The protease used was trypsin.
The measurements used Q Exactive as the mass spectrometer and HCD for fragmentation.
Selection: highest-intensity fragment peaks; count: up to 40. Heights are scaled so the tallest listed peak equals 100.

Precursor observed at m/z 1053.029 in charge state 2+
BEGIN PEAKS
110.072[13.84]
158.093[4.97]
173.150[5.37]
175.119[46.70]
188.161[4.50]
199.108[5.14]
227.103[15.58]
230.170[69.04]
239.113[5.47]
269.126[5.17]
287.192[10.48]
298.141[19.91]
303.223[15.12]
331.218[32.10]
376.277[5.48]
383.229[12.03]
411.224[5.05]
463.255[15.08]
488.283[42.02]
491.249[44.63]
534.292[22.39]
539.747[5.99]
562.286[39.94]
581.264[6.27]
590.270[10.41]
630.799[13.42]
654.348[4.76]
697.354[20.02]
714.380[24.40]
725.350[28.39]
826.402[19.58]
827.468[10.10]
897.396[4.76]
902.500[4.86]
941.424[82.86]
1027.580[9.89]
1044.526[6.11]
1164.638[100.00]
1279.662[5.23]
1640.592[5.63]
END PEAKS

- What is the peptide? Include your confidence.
  [TMT6plex]-TC[Carbamidomethyl]AYTN[Deamidated]HTVLPEALER
Confidence in the match: 0.99

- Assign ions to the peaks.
    110.072 H immonium
  158.093 y1-NH3
  175.119 y1
  199.108 internal PE-CO
  227.103 internal PE
  230.170 cleaved tag
  239.113 internal HT
  298.141 internal PEA
  303.223 a1
  331.218 b1
  411.224 internal LPEA
  463.255 a2
  488.283 y4
  491.249 b2
  534.292 a3
  562.286 b3
  581.264 b8-H2O 2+
  590.270 b8 2+
  630.799 b9-H2O 2+
  697.354 y6-NH3
  714.380 y6
  725.350 b4
  826.402 b5
  827.468 y7
  941.424 b6
  1027.580 y9
  1044.526 parent-NH3 2+
  1164.638 y10
  1279.662 y11

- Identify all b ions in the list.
  b1, b2, b3, b4, b5, b6 and b8.

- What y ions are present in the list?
  y1, y4, y6, y7, y9, y10 and y11.

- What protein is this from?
  Glycogen phosphorylase, muscle form (Pygm, Q9WUB3), residues 372 to 387; number of other genes with the same peptide: 2.

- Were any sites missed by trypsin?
  Missed cleavages: none.